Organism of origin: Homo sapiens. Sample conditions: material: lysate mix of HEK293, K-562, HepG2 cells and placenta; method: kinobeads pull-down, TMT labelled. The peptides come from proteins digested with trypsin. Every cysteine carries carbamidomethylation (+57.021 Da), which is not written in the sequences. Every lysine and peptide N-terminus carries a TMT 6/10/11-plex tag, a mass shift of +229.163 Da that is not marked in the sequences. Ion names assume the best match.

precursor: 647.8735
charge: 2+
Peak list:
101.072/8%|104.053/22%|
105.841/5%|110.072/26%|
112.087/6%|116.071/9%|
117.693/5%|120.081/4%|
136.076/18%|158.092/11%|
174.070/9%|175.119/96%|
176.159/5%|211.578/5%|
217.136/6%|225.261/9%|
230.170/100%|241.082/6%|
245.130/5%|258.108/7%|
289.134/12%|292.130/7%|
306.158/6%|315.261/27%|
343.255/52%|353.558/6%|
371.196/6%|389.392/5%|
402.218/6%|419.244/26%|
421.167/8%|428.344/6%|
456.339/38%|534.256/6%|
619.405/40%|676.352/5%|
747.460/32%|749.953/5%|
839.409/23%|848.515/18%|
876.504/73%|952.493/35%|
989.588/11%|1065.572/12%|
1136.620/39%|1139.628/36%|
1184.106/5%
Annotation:
ion	m/z
y1	175.119
y2	306.158
y3	419.244
y8	952.493
b1	343.255
b5	747.460
b6	876.504
b7	989.588
y1-17	158.092
y2-17	289.134
y3-17	402.218
a1	315.261
int(LM-28)	217.136
int(LM)	245.130
immonium M	104.053
immonium R-17	112.087
immonium F	120.081
cleaved tag	230.170
Ranking: {"ITGVFELMR": 0.95}
Modified residues: only the fixed ones | Molecular formula: C56[13C]4H100N13[15N]O15S | Calculated mass: 1293.7318 Da | Mass error: +0.5 ppm | Intensity explained: 59% | Backbone bonds with an ion: 5 of 8 | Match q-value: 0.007 | From protein: Dystonin (DST, Q03001) | Residues: 3247-3255 | Residues the ladder does not order: T2-F5